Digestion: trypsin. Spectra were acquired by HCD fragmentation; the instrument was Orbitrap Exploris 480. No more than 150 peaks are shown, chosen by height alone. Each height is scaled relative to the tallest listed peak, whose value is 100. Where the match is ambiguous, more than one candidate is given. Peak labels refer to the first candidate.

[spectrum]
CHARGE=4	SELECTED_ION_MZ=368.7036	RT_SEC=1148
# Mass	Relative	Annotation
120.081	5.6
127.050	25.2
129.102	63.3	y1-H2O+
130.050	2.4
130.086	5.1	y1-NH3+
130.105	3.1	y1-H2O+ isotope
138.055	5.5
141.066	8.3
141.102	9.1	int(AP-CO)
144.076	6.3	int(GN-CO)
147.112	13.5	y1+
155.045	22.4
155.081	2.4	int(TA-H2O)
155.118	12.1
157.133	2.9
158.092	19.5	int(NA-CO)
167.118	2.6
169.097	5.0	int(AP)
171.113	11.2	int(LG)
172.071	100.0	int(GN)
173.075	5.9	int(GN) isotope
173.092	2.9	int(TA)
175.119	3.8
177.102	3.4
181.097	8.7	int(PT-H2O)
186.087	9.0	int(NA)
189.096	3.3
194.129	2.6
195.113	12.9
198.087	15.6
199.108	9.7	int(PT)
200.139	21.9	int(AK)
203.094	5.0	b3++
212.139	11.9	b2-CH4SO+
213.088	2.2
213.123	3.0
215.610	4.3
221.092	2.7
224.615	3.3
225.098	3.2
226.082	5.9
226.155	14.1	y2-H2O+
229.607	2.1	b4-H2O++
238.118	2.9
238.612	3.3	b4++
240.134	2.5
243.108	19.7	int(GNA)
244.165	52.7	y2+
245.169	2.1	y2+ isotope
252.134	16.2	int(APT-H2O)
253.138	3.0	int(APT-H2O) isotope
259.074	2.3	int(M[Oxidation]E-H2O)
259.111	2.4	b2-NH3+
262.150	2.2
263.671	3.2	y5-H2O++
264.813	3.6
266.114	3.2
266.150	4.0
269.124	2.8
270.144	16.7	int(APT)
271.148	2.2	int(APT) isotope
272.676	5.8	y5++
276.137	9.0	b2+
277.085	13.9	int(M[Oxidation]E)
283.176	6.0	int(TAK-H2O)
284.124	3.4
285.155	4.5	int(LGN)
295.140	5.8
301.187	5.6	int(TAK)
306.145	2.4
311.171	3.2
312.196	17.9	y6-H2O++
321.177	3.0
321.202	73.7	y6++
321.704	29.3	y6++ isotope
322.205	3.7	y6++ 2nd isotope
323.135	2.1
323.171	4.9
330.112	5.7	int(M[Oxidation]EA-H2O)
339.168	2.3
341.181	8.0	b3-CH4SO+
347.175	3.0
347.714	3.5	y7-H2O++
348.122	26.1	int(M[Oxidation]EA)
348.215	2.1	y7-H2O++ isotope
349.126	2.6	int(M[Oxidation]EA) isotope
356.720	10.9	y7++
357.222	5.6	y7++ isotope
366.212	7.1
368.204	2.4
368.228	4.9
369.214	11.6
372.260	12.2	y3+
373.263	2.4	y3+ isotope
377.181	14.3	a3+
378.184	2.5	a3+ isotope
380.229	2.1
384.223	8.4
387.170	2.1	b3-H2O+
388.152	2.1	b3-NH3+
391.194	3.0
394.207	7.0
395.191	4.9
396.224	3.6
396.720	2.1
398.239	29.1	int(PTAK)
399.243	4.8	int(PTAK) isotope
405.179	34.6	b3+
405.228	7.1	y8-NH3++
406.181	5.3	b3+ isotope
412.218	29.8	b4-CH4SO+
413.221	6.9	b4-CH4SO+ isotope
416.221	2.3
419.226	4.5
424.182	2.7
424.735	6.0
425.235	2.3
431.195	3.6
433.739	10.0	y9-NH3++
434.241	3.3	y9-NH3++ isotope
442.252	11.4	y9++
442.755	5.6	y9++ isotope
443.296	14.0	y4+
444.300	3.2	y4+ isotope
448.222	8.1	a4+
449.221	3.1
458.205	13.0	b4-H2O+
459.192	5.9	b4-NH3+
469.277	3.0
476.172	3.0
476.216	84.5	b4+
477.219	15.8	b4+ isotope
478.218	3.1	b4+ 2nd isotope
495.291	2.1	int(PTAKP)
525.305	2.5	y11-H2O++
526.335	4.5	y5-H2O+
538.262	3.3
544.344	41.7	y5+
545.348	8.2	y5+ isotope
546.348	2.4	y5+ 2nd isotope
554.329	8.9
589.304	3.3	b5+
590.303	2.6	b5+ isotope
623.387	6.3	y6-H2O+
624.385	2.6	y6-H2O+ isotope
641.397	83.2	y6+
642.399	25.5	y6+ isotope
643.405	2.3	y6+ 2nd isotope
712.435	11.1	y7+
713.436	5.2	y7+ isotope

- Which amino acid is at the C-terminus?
  K (lysine).

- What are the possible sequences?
  KM[Oxidation]EALGNAPTAKPK
Estimated confidence: firm, 99%

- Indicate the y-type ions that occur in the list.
  y1, y2, y3, y4, y5, y6, y7 and y9.

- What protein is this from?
  FK506-binding protein (AXG93_3719s1300, A0A176VMF6), residues 214 to 227 (shared; other genes: 1).